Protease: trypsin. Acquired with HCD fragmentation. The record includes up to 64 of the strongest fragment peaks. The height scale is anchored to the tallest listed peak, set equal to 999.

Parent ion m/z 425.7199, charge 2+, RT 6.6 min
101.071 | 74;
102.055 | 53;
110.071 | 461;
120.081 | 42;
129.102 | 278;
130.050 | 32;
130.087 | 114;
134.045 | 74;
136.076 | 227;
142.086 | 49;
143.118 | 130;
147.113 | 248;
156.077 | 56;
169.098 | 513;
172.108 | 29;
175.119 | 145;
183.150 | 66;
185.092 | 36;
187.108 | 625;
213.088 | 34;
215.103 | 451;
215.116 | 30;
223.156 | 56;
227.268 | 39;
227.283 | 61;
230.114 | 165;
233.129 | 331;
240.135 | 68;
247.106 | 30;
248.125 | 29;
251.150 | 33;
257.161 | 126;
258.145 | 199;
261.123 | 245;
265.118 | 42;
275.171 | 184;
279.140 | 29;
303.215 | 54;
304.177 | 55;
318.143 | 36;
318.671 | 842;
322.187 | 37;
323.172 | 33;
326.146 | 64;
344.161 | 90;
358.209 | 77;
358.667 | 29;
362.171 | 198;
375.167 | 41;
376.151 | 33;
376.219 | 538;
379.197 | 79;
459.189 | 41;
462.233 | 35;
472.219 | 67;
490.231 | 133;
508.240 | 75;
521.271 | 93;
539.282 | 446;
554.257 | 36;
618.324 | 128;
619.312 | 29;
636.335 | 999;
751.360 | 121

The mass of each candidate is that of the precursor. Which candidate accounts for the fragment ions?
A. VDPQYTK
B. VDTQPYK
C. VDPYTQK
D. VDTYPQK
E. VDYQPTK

The answer is C, VDPYTQK.

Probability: 0.99
Assignments:
147.11	y1
275.17	y2
376.22	y3
539.28	y4
636.34	y5
318.67	y5^2
751.36	y6
215.10	b2
129.10	y1-H2O
130.09	y1-NH3
257.16	y2-H2O
258.15	y2-NH3
358.21	y3-H2O
521.27	y4-H2O
618.32	y5-H2O
619.31	y5-NH3
187.11	a2
185.09	internal DP-CO
213.09	internal DP
230.11	internal TQ
233.13	internal PY-CO
247.11	internal YT-H2O
261.12	internal PY
265.12	internal YT
344.16	internal PYT-H2O
362.17	internal PYT
376.15	internal DPY
490.23	internal PYTQ
101.07	imm. Q
136.08	imm. Y